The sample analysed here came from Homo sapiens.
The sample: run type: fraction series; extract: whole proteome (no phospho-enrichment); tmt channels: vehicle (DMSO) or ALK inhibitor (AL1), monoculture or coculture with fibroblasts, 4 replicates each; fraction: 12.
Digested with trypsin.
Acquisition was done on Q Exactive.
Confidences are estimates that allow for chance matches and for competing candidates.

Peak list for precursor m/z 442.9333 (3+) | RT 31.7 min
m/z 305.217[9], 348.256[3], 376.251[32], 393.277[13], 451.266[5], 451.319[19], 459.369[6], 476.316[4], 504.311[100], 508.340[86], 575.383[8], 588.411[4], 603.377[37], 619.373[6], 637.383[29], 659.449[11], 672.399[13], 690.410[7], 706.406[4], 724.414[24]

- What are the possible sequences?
  (+304.21)-AQVSEGK(+304.21)
Chance of being right: 99%
Next best: none

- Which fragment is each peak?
  348.256 = a1; 376.251 = b1; 451.319 = y1; 476.316 = a2; 504.311 = b2; 508.340 = y2; 575.383 = a3; 603.377 = b3; 619.373 = y3-H2O; 637.383 = y3; 672.399 = b4-H2O; 690.410 = b4; 706.406 = y4-H2O; 724.414 = y4

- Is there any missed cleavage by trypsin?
  The peptide contains none.

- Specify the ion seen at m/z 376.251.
  The peak at m/z 376.251 is b1: the first residue (A), charge 1+.

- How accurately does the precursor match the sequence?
  That is an error of -1.5 ppm, since the calculated m/z is 442.9339.

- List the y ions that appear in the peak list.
  y1, y2, y3 and y4.